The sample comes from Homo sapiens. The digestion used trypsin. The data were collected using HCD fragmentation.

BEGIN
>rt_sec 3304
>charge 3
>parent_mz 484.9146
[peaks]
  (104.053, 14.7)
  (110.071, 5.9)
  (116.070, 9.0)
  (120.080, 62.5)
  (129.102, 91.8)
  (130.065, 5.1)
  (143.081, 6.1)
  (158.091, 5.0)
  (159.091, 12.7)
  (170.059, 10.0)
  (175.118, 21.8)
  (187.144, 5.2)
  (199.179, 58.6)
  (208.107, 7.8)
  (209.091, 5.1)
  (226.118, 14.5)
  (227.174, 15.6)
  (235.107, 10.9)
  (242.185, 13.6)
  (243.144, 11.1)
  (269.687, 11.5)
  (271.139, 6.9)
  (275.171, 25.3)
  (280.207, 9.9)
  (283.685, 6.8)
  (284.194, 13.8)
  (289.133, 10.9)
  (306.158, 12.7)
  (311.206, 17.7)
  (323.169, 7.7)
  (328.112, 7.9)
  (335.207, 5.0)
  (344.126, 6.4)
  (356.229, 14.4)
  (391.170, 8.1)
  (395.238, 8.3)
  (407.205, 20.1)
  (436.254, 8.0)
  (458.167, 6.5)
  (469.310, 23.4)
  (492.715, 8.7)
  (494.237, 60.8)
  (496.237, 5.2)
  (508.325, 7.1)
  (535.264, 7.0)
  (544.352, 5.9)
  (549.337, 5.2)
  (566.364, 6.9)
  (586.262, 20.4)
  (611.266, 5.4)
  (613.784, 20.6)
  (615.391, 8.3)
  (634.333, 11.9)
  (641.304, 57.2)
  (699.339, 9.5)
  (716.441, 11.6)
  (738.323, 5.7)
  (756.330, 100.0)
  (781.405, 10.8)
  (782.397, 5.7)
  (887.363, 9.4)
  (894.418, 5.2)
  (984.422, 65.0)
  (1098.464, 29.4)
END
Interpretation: IIKNPMDFSTMR
Conf.: almost certain
Calculated mass: 1451.7265 Da
Precursor mass error: -3.1 ppm
Explained intensity: 64%
Bond coverage: 10 of 11
Source protein: Bromodomain adjacent to zinc finger domain protein 2A (BAZ2A, Q9UIF9)
Protein positions: 1833-1844
Explained peaks: {"y6": 756.330, "y8": 984.422, "imm(F)": 120.080, "y4": 494.237, "a2": 199.179, "y5": 641.304, "y9": 1098.464, "b5-NH3²⁺": 275.171, "b4": 469.310, "y1": 175.118, "y10²⁺": 613.784, "y3": 407.205, "b2": 227.174, "imm(M)": 104.053, "internal IKN": 356.229, "internal IK": 242.185, "y2": 306.158, "internal KN": 243.144, "internal FS": 235.107, "y2-NH3": 289.133, "y7": 887.363, "y8²⁺": 492.715, "b5": 566.364, "b5²⁺": 283.685, "internal NPMD": 458.167, "internal PMD": 344.126, "y6-H2O": 738.323, "b5-NH3": 549.337, "y1-NH3": 158.091}